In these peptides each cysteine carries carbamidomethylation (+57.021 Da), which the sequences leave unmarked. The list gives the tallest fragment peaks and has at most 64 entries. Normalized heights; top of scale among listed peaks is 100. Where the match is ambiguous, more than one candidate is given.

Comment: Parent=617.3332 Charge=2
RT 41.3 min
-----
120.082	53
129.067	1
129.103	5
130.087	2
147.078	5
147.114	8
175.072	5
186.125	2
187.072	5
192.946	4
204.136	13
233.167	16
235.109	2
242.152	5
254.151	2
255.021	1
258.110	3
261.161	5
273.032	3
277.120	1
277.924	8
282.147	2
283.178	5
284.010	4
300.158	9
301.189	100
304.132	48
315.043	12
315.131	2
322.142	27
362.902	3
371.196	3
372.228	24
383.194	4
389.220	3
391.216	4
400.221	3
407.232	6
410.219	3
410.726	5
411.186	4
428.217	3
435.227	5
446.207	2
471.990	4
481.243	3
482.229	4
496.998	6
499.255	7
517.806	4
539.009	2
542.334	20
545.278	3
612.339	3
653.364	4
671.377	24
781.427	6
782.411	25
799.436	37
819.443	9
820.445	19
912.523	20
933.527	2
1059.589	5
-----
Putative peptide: SSFIQEGLAPGK (very strong, 99%)
Mods: none
Molecular formula: C55H88N14O18
Calculated mass: 1232.6401 Da
Precursor error: +9.5 ppm
Share of listed intensity explained: 81%
Bonds covered: 9 of 11
Protein match: Tigger transposable element-derived protein 3 (TIGD3, Q6B0B8)
Ion assignments: 147.114 = y(1)+; 204.136 = y(2)+; 301.189 = y(3)+; 372.228 = y(4)+; 542.334 = y(6)+; 671.377 = y(7)+; 799.436 = y(8)+; 400.221 = y(8)++; 912.523 = y(9)+; 1059.589 = y(10)+; 175.072 = b(2)+; 322.142 = b(3)+; 435.227 = b(4)+; 129.103 = y(1)-H2O+; 130.087 = y(1)-NH3+; 186.125 = y(2)-H2O+; 283.178 = y(3)-H2O+; 653.364 = y(7)-H2O+; 781.427 = y(8)-H2O+; 782.411 = y(8)-NH3+; 391.216 = y(8)-H2O++; 304.132 = b(3)-H2O+; 545.278 = b(5)-H2O+; 147.078 = a(2)+; 407.232 = a(4)+; 187.072 = int(EG); 233.167 = int(FI-CO); 235.109 = int(SF); 242.152 = int(IQ); 258.110 = int(QE); 261.161 = int(FI); 282.147 = int(EGL-H2O); 300.158 = int(EGL); 315.131 = int(QEG); 371.196 = int(IQE); 389.220 = int(FIQ); 428.217 = int(IQEG); 120.082 = imm. F

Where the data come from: The sample derives from Homo sapiens. The method of fragmentation was HCD.